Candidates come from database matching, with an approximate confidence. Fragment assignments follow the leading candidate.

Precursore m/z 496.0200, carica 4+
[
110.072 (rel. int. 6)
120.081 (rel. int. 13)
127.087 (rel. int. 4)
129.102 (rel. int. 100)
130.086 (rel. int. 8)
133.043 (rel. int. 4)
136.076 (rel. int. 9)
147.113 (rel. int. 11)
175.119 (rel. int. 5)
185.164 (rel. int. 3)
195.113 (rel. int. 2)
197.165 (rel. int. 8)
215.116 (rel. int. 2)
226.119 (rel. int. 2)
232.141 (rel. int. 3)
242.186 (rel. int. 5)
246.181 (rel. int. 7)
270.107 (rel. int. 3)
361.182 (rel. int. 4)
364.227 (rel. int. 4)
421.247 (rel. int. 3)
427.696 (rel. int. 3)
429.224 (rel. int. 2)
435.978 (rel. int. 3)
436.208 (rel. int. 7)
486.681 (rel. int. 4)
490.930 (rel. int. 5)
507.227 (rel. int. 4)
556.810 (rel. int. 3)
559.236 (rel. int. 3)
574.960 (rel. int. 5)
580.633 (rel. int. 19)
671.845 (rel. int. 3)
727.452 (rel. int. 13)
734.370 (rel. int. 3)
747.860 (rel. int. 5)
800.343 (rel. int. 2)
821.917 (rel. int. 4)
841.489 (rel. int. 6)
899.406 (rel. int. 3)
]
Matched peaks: y1 at 147.113, y2 at 246.181, y6 at 727.452, y6^2 at 364.227, y7 at 841.489, y7^2 at 421.247, y12^2 at 671.845, y13^3 at 490.930, y15^2 at 821.917, y16^3 at 580.633, b2 at 242.186, y1-H2O at 129.102, y1-NH3 at 130.086, internal PGD at 270.107, immonium C(cam) at 133.043
Best hit: KIPGDKC[Carbamidomethyl]QGGVNPVREVK (prob. 90%)
PTMs: carbamidomethylation on C7
Monoisotopic mass: 1980.0575 Da
Source protein: Sortilin (SORT1, Q99523)
Protein's organism: Homo sapiens

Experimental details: The sample was taken from Homo sapiens. Fragmentation technique: HCD.